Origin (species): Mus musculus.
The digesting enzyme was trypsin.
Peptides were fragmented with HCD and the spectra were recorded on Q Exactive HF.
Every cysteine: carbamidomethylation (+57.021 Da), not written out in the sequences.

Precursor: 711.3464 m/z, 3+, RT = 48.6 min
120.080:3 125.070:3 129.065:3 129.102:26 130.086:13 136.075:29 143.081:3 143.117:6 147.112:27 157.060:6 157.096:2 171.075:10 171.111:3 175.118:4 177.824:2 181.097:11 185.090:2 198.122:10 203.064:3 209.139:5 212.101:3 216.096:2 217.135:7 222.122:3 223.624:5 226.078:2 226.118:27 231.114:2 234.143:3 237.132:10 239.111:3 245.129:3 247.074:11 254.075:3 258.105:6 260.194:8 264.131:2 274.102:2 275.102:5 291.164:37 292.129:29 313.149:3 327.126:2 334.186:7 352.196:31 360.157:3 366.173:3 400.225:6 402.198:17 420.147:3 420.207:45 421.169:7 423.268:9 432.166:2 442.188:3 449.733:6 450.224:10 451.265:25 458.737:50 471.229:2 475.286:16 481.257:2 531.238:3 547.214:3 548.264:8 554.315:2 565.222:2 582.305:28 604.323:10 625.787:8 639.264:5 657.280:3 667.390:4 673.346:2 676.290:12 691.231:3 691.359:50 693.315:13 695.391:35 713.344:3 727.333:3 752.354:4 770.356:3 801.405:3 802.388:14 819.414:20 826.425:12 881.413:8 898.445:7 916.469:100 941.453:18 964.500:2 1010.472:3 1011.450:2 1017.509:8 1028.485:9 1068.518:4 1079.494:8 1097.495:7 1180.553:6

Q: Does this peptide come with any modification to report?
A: No modifications to list.

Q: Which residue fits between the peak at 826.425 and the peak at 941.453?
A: Subtraction gives 115.028, which matches the residue mass of aspartate (D) (115.027).

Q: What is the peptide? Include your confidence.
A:
* LTHVMLMDSSTPQSEGGTIK (confidence 0.99)

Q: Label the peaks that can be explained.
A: y1-H2O 129.10 | y1-NH3 130.09 | y1 147.11 | internal-PQ-CO 198.12 | internal-DS 203.06 | internal-HV-CO 209.14 | internal-QS 216.10 | internal-ML-CO 217.14 | internal-PQ 226.12 | internal-VM 231.11 | internal-HV 237.13 | internal-TH 239.11 | internal-ML 245.13 | internal-MD 247.07 | y2 260.19 | internal-SEG 274.10 | internal-PQS 313.15 | b3-H2O 334.19 | b3 352.20 | internal-LMD 360.16 | a4 423.27 | internal-PQSE 442.19 | y9-H2O++ 449.73 | y9-NH3++ 450.22 | b4 451.27 | y9++ 458.74 | b8++ 471.23 | y5 475.29 | internal-HVML 481.26 | b5 582.31 | y6 604.32 | a6 667.39 | y7-H2O 673.35 | y7 691.36 | b6 695.39 | y8-H2O 801.41 | y8-NH3 802.39 | y8 819.41 | b7 826.43 | y9-H2O 898.45 | y9 916.47 | b8 941.45 | b9-H2O 1010.47 | y10 1017.51 | b9 1028.49 | b10-H2O 1097.50

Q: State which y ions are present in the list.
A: y1, y2, y5, y6, y7, y8, y9 and y10.